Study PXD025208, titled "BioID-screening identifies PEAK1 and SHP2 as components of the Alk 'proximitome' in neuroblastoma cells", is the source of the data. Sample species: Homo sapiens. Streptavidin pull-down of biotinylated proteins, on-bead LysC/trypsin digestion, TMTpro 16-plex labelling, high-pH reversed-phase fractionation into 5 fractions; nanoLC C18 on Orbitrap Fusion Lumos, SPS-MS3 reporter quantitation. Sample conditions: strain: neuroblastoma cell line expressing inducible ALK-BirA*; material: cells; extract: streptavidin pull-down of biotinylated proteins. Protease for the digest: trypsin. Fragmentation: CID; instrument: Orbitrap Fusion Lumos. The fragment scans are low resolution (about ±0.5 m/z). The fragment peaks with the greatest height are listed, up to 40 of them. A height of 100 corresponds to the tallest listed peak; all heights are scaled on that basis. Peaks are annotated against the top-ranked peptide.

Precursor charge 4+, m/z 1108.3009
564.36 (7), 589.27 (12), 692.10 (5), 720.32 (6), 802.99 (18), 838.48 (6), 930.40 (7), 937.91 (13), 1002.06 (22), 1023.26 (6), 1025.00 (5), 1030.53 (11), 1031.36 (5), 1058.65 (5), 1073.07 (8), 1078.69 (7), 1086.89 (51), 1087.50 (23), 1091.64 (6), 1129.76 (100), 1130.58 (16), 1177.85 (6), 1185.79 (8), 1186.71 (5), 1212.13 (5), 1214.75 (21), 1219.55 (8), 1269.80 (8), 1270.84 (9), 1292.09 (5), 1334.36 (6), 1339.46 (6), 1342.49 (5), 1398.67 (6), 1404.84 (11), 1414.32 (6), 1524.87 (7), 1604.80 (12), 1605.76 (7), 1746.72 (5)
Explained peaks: nothing assigned
Proposed sequence: no confident match
Measured neutral mass: 4429.174 Da